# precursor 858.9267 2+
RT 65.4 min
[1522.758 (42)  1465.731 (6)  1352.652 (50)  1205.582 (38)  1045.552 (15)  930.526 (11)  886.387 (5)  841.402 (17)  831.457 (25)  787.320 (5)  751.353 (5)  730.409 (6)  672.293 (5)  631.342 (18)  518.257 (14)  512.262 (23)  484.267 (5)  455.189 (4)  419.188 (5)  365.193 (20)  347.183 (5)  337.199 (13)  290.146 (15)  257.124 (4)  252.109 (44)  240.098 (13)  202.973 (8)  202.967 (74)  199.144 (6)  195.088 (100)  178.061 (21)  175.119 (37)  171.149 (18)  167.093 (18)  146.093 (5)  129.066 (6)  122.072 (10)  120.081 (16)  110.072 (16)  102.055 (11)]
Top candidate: GHGLFC[Carbamidomethyl]DVTVIVEDR
Confidence in the match: secure, 99%
Modified residues: carbamidomethylation on C6 | Theoretical neutral mass: 1715.8301 Da | Explained intensity: 75% | Bond coverage: 13 of 14 | Protein match: Transcriptional regulator Kaiso (ZBTB33, Q86T24) | Protein positions: 27-41 | Stretches of unproven order: G1-H2
Explained peaks: [(102.055, "imm. E"), (110.072, "imm. H"), (120.081, "imm. F"), (167.093, "a2"), (175.119, "y1"), (195.088, "b2"), (252.109, "b3"), (290.146, "y2"), (337.199, "a4"), (347.183, "b4-18"), (365.193, "b4"), (419.188, "y3"), (484.267, "a5"), (512.262, "b5"), (518.257, "y4"), (631.342, "y5"), (672.293, "b6"), (730.409, "y6"), (787.320, "b7"), (831.457, "y7"), (886.387, "b8"), (930.526, "y8"), (1045.552, "y9"), (1205.582, "y10"), (1352.652, "y11"), (1465.731, "y12"), (1522.758, "y13")]

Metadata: Source species: Homo sapiens. Protein digestion was performed with trypsin. Fragmentation by HCD.